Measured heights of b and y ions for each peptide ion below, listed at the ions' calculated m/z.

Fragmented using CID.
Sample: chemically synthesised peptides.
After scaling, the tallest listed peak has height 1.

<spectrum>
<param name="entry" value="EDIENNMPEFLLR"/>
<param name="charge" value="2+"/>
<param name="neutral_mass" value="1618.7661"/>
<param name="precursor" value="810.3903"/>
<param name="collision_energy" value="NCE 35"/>
<x>245.077 288.203 358.161 401.287 453.249 487.203 510.271 548.355 567.292 601.246 677.398 688.356 715.289 774.451 846.330 905.491 943.383 1019.534 1072.425 1133.577 1219.494 1262.620 1332.578 1375.704 1445.662 1490.731</x>
<rel>0.01 0.05 0.02 0.07 0.01 0.04 0.01 0.07 0.01 0.02 0.04 0.03 0.11 1.00 0.16 0.22 0.02 0.13 0.02 0.19 0.02 0.07 0.04 0.01 0.07 0.01</rel>
<ann>"b2" "y2" "b3" "y3" "y7^2+" "b4" "y8^2+" "y4" "y9^2+" "b5" "y5" "y11^2+" "b6" "y6" "b7" "y7" "b8" "y8" "b9" "y9" "b10" "y10" "b11" "y11" "b12" "y12"</ann>
</spectrum>

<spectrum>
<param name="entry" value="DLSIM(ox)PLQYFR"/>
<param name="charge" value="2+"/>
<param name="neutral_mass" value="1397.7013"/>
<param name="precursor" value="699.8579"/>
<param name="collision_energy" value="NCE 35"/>
<x>229.118 316.150 322.187 412.227 429.234 485.251 485.744 542.286 576.270 585.802 613.309 642.344 673.323 726.393 786.407 823.446 914.465 970.482 1077.529 1083.566 1170.598 1224.597</x>
<rel>0.03 0.05 0.05 0.03 0.05 0.34 0.34 0.11 0.24 0.45 0.13 0.02 0.05 0.02 0.06 1.00 0.12 0.85 0.04 0.06 0.06 0.05</rel>
<ann>"b2" "b3" "y2" "y6^2+" "b4" "y3" "y7^2+" "y8^2+" "b5" "y9^2+" "y4" "y10^2+" "b6" "y5" "b7" "y6" "b8" "y7" "b9" "y8" "y9" "b10"</ann>
</spectrum>

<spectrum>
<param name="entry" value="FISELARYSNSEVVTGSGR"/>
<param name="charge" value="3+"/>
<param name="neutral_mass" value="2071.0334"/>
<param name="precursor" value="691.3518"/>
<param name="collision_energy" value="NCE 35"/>
<x>232.140 239.124 261.160 319.172 338.193 348.192 376.194 402.714 409.232 446.230 477.234 477.242 490.764 503.252 534.280 576.310 590.318 591.301 628.299 634.817 661.356 675.378 699.338 706.350 741.868 748.873 798.407 798.410 804.421 817.457 848.931 862.932 877.441 891.453 906.448 949.468 962.990 980.520 1005.496 1067.552 1092.528 1181.595 1255.591 1268.627 1397.670 1496.738</x>
<rel>0.03 0.01 0.10 0.08 0.04 0.02 0.59 0.01 0.04 0.01 0.80 0.80 0.03 0.05 0.07 1.00 0.08 0.11 0.10 0.11 0.10 0.59 0.14 0.09 0.13 0.94 0.67 0.67 0.11 0.09 0.85 0.08 0.08 0.12 0.68 0.06 0.03 0.06 0.07 0.11 0.02 0.05 0.01 0.02 0.03 0.02</rel>
<ann>"y2" "y5^2+" "b2" "y3" "y7^2+" "b3" "y4" "y8^2+" "b7^2+" "y9^2+" "b4" "y5" "b8^2+" "y10^2+" "b9^2+" "y6" "b5" "b10^2+" "y12^2+" "b11^2+" "b6" "y7" "b12^2+" "y13^2+" "y14^2+" "b13^2+" "b14^2+" "y15^2+" "y8" "b7" "b15^2+" "y16^2+" "b16^2+" "y9" "y17^2+" "b18^2+" "y18^2+" "b8" "y10" "b9" "y11" "b10" "y12" "b11" "b12" "b13"</ann>
</spectrum>

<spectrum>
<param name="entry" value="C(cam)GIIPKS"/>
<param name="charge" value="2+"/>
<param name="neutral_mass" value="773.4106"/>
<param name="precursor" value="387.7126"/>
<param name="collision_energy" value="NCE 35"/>
<x>218.059 234.145 279.186 331.143 331.198 335.191 444.228 444.282 541.280 557.366 614.387 669.375</x>
<rel>0.06 0.03 0.01 1.00 1.00 0.10 0.47 0.47 0.06 0.08 0.03 0.01</rel>
<ann>"b2" "y2" "y5^2+" "b3" "y3" "b6^2+" "b4" "y4" "b5" "y5" "y6" "b6"</ann>
</spectrum>

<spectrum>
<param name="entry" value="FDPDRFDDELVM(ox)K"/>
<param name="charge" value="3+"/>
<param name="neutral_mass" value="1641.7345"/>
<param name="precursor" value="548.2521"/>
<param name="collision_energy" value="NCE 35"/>
<x>197.112 263.103 294.148 316.145 318.175 360.155 375.689 389.680 393.217 447.193 504.707 506.301 569.228 584.787 625.770 631.283 635.343 642.300 675.304 690.827 748.340 748.822 750.370 778.352 865.397 893.379 1008.406 1012.466 1137.448 1250.532 1349.601</x>
<rel>0.01 0.18 0.01 0.01 0.01 0.01 0.01 0.01 0.01 0.01 0.01 0.02 0.01 0.01 0.01 0.01 0.01 0.01 0.01 1.00 0.06 0.06 0.01 0.01 0.01 0.01 0.01 0.01 0.01 0.01 0.01</rel>
<ann>"y3^2+" "b2" "y2" "b5^2+" "y5^2+" "b3" "y6^2+" "b6^2+" "y3" "b7^2+" "b8^2+" "y4" "b9^2+" "y9^2+" "b10^2+" "b5" "y5" "y10^2+" "b11^2+" "y11^2+" "y12^2+" "b12^2+" "y6" "b6" "y7" "b7" "b8" "y8" "b9" "b10" "b11"</ann>
</spectrum>

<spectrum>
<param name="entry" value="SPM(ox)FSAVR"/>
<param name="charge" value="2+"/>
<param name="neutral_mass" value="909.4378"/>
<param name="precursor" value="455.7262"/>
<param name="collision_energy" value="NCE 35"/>
<x>175.119 185.092 216.632 274.187 290.166 332.127 345.224 363.684 412.210 432.257 479.196 566.228 579.325 637.265 726.360 736.333 823.413</x>
<rel>0.12 0.11 0.01 0.08 0.01 0.39 0.19 0.89 1.00 0.58 0.13 0.06 0.76 0.03 0.46 0.08 0.01</rel>
<ann>"y1" "b2" "y4^2+" "y2" "y5^2+" "b3" "y3" "y6^2+" "y7^2+" "y4" "b4" "b5" "y5" "b6" "y6" "b7" "y7"</ann>
</spectrum>

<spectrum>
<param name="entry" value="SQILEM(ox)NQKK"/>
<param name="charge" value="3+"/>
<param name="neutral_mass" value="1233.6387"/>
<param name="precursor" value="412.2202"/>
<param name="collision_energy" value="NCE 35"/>
<x>138.108 147.113 202.137 216.098 259.158 275.208 329.182 332.676 397.197 403.266 442.266 453.739 510.281 517.309 544.774 571.309 664.345 718.344 793.387 832.387 906.471 960.445</x>
<rel>0.01 0.02 0.01 0.22 0.01 0.02 0.09 0.04 0.05 0.16 0.01 0.33 1.00 0.01 0.02 0.01 0.01 0.01 0.01 0.01 0.01 0.01</rel>
<ann>"y2^2+" "y1" "y3^2+" "b2" "y4^2+" "y2" "b3" "y5^2+" "y6^2+" "y3" "b4" "y7^2+" "y8^2+" "y4" "b9^2+" "b5" "y5" "b6" "y6" "b7" "y7" "b8"</ann>
</spectrum>

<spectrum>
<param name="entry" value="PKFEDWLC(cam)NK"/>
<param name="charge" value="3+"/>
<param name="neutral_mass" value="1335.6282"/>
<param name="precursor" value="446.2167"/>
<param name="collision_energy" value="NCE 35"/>
<x>131.081 147.113 187.115 211.097 226.155 251.637 261.156 267.639 309.150 360.679 373.223 402.190 418.192 421.186 458.732 502.266 534.270 538.747 556.247 595.769 617.293 620.295 720.350 803.372 835.377 916.456 964.419 1076.487 1111.488</x>
<rel>0.01 0.03 0.03 0.03 0.08 0.01 0.11 0.11 0.21 0.14 0.03 0.31 0.10 1.00 0.20 0.08 0.65 0.05 0.05 0.03 0.15 0.11 0.17 0.14 0.01 0.03 0.01 0.01 0.01</rel>
<ann>"y2^2+" "y1" "b3^2+" "y3^2+" "b2" "b4^2+" "y2" "y4^2+" "b5^2+" "y5^2+" "b3" "b6^2+" "y6^2+" "y3" "b7^2+" "b4" "y4" "b8^2+" "y8^2+" "b9^2+" "b5" "y9^2+" "y5" "b6" "y6" "b7" "y7" "b8" "y8"</ann>
</spectrum>

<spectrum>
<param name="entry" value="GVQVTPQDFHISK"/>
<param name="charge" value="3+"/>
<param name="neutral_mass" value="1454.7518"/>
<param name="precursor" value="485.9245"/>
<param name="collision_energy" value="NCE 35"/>
<x>147.113 157.097 174.118 234.145 285.156 316.182 347.229 373.695 384.224 437.725 484.288 485.272 536.775 582.325 586.309 611.814 631.356 655.330 710.383 746.383 825.410 874.442 971.495 972.479 1072.542</x>
<rel>0.01 0.10 0.01 0.01 0.15 0.02 0.01 0.01 0.06 0.01 0.01 0.01 0.38 0.01 1.00 0.01 0.01 0.01 0.01 0.03 0.01 0.01 0.01 0.01 0.01</rel>
<ann>"y1" "b2" "y3^2+" "y2" "b3" "y5^2+" "y3" "y6^2+" "b4" "y7^2+" "y4" "b5" "y9^2+" "b6" "y10^2+" "b11^2+" "y5" "b12^2+" "b7" "y6" "b8" "y7" "y8" "b9" "y9"</ann>
</spectrum>

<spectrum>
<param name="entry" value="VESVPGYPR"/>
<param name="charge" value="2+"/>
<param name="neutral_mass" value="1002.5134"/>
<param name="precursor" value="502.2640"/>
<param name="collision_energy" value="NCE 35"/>
<x>175.119 229.118 272.172 295.158 316.150 344.692 388.208 415.219 435.235 452.730 492.257 512.271 569.293 589.309 688.378 732.356 775.410 829.409 904.452</x>
<rel>0.01 0.17 0.05 0.02 0.05 0.01 0.02 0.27 0.01 0.02 0.06 0.01 0.01 1.00 0.04 0.03 0.43 0.01 0.01</rel>
<ann>"y1" "b2" "y2" "y5^2+" "b3" "y6^2+" "y7^2+" "b4" "y3" "y8^2+" "y4" "b5" "b6" "y5" "y6" "b7" "y7" "b8" "y8"</ann>
</spectrum>

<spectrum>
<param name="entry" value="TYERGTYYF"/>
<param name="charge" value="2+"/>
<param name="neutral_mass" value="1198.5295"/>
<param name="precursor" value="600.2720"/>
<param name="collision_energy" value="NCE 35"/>
<x>265.118 304.145 329.150 394.161 403.695 436.201 468.217 492.213 517.733 549.748 550.262 607.283 650.282 708.331 806.383 871.394 935.426 1034.458 1098.489</x>
<rel>0.09 0.02 0.59 0.02 0.01 0.05 0.04 0.12 0.74 0.05 0.15 0.02 0.03 0.27 0.06 1.00 0.35 0.83 0.01</rel>
<ann>"b2" "b5^2+" "y2" "b3" "y6^2+" "b7^2+" "y7^2+" "y3" "b8^2+" "y8^2+" "b4" "b5" "y5" "b6" "y6" "b7" "y7" "b8" "y8"</ann>
</spectrum>

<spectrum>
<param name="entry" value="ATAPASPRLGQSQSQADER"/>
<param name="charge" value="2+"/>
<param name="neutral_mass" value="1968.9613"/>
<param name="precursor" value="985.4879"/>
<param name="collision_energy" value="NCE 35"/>
<x>304.162 341.182 412.219 419.188 490.226 499.251 553.247 569.304 596.304 609.789 618.284 705.316 736.366 752.405 776.397 815.401 833.911 863.927 865.489 899.446 920.407 922.510 1048.465 1050.569 1105.487 1137.601 1218.571 1265.660 1471.725 1480.750 1551.787 1666.814 1795.857 1797.884</x>
<rel>0.31 0.01 0.01 0.02 0.01 0.01 0.01 0.01 0.01 0.01 0.02 0.04 0.08 0.05 0.02 0.02 0.03 0.08 0.03 0.06 0.04 0.07 0.02 0.03 0.09 0.02 0.07 0.03 0.01 0.03 0.03 1.00 0.09 0.01</rel>
<ann>"y2" "b4" "b5" "y3" "y4" "b6" "y10^2+" "b12^2+" "b7" "y11^2+" "y5" "y6" "y13^2+" "b8" "b16^2+" "y15^2+" "b17^2+" "y16^2+" "b9" "y17^2+" "y8" "b10" "y9" "b11" "y10" "b12" "y11" "b13" "y13" "b15" "b16" "b17" "b18" "y17"</ann>
</spectrum>

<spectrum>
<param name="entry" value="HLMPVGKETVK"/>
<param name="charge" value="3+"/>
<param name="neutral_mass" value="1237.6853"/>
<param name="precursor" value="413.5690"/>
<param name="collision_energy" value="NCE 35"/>
<x>147.113 174.118 240.125 246.181 251.150 289.660 302.687 318.170 331.198 347.229 382.191 382.218 429.258 446.739 476.271 479.243 494.778 497.263 546.797 551.320 578.312 604.366 635.333 661.388 760.456 763.428 857.509 892.471 993.519</x>
<rel>0.47 0.02 0.08 0.06 0.64 0.05 0.04 0.05 0.36 0.28 1.00 1.00 0.63 0.37 0.45 0.32 0.77 0.57 0.76 0.59 0.37 0.12 0.25 0.83 0.06 0.06 0.13 0.02 0.02</rel>
<ann>"y1" "y3^2+" "b4^2+" "y2" "b2" "b5^2+" "y5^2+" "b6^2+" "y6^2+" "y3" "b3" "b7^2+" "y8^2+" "b8^2+" "y4" "b4" "y9^2+" "b9^2+" "b10^2+" "y10^2+" "b5" "y5" "b6" "y6" "y7" "b7" "y8" "b8" "b9"</ann>
</spectrum>

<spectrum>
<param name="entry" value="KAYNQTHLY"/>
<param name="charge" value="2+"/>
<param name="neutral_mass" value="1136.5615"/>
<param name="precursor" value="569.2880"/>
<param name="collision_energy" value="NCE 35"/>
<x>182.081 200.139 239.126 295.165 331.169 363.203 388.190 422.209 432.224 477.246 478.751 505.241 533.272 605.304 661.330 706.352 775.373 843.411 938.437 956.495 1009.474</x>
<rel>0.03 0.01 0.01 0.14 0.01 0.01 0.01 0.92 0.07 0.01 1.00 0.01 0.07 0.03 0.02 0.07 0.05 0.44 0.11 0.01 0.18</rel>
<ann>"y1" "b2" "b4^2+" "y2" "y5^2+" "b3" "y6^2+" "b7^2+" "y3" "b4" "b8^2+" "y8^2+" "y4" "b5" "y5" "b6" "y6" "b7" "y7" "b8" "y8"</ann>
</spectrum>